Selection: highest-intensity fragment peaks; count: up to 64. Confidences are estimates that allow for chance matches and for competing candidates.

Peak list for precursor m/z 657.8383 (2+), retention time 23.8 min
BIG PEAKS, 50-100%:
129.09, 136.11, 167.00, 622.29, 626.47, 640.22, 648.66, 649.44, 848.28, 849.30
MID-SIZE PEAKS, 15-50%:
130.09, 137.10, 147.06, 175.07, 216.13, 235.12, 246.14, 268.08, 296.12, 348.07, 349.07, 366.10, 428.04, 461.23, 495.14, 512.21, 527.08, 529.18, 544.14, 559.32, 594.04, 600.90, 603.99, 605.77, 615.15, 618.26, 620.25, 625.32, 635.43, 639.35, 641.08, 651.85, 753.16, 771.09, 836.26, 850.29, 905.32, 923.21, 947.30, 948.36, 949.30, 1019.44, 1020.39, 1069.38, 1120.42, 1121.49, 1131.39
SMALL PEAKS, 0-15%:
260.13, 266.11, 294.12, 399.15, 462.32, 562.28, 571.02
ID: H[Carbamidomethyl]TNTELTSQVK, likely, 80%; or [Carbamidomethyl]-HTNTELTSQVK, long shot, 5%
The fragments leave the site open.
Peak annotations under the best match:
147.06  y(1)
246.14  y(2)
461.23  y(4)
562.28  y(5)
905.32  y(8)
1019.44  y(9)
1120.42  y(10)
296.12  b(2)
640.22  b(5)
753.16  b(6)
1069.38  b(9)
129.09  y(1)-H2O
836.26  b(7)-H2O
167.00  a(1)
268.08  a(2)
648.66  prec-H2O(2+)
641.08  b(5) isotope
1020.39  y(9) isotope
1121.49  y(10) isotope

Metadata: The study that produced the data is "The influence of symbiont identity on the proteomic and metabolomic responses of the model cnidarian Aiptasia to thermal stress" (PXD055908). Organism: Exaiptasia diaphana. The sample: material: host tissue fraction (symbionts removed). Proteolytic enzyme: trypsin. Run on Orbitrap Fusion Lumos, fragmented with HCD. Low-resolution MS/MS; allow 0.5 m/z on fragment masses.